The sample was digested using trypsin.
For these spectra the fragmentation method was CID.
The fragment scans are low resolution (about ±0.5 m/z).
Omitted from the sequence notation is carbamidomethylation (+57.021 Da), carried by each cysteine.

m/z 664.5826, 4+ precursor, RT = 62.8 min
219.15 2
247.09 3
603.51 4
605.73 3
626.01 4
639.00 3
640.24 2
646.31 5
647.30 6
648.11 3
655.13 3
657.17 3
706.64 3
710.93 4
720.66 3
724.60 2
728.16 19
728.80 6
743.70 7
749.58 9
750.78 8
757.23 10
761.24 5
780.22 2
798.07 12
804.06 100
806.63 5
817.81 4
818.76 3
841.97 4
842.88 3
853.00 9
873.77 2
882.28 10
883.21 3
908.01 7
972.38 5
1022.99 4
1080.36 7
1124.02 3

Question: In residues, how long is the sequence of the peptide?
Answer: Its length is 23 residues.

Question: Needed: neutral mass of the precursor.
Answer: 2654.301 Da [(m/z − 1.00728) × 4].

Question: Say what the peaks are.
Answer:
mz,ion
657.17,y11++
706.64,y12++
757.23,y13++
841.97,y15++
1080.36,y19++
749.58,y20+++
853.00,y22+++
247.09,b2+
728.80,b13-H2O++
219.15,a2+
804.06,y21+++ or b21+++

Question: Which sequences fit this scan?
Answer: VFYSDTEMAVTVMEDLSHLKIAR (0.99)

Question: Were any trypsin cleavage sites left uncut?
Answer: The peptide has 1, after K20.